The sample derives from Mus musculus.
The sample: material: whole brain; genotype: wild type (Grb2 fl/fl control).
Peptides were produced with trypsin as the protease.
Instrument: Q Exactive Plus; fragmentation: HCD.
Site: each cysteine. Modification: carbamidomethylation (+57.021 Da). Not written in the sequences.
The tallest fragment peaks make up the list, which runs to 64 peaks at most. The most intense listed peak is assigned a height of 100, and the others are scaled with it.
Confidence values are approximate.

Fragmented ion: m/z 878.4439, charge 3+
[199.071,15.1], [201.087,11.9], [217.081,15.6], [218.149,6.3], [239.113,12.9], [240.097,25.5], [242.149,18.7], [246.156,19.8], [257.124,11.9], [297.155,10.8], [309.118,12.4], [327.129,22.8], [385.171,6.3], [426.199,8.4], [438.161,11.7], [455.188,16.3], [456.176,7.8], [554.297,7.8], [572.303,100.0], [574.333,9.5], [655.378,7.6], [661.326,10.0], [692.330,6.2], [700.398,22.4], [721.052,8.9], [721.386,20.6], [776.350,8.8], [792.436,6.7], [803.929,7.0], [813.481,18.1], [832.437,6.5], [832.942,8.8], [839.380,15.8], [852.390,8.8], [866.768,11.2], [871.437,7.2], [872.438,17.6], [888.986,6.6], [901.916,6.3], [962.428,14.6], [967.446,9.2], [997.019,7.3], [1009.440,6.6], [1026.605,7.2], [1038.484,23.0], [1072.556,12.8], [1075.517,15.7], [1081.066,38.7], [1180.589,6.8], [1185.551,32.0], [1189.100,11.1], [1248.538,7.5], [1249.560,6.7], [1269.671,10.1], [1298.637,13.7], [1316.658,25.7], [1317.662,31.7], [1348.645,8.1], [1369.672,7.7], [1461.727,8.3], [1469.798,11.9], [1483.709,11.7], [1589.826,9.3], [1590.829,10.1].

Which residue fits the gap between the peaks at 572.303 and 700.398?
The spacing of 128.095 matches lysine (K), whose residue mass is 128.095.

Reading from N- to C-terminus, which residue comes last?
Lysine (K)

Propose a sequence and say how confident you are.
#1 QQSEPASELGHSLNENVLKPAQEK [0.99]

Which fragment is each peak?
572.303 (y5) | 1081.066 (y20^2) | 240.097 (b2-NH3) | 327.129 (b3-NH3) | 700.398 (y6) | 813.481 (y7) | 872.438 (precursor-H2O^3) | 455.188 (b4-H2O) | 217.081 (int. SE) | 199.071 (int. SE-H2O) | 239.113 (b2-H2O) | 1072.556 (y20-NH3^2) | 1469.798 (y13) | 257.124 (b2) | 1189.100 (y22^2) | 297.155 (int. PAQ) | 1269.671 (y11) | 1590.829 (y14-NH3 13C) | 1589.826 (y14-NH3) | 852.390 (b16-H2O^2) | 832.942 (y15^2 13C) | 426.199 (int. PAQE) | 456.176 (b4-NH3) | 554.297 (y5-H2O) | 997.019 (y18^2) | 803.929 (y14^2) | 1180.589 (y22-NH3^2) | 888.986 (y16^2) | 832.437 (y15^2) | 385.171 (int. SEPA) | 901.916 (b17-H2O^2)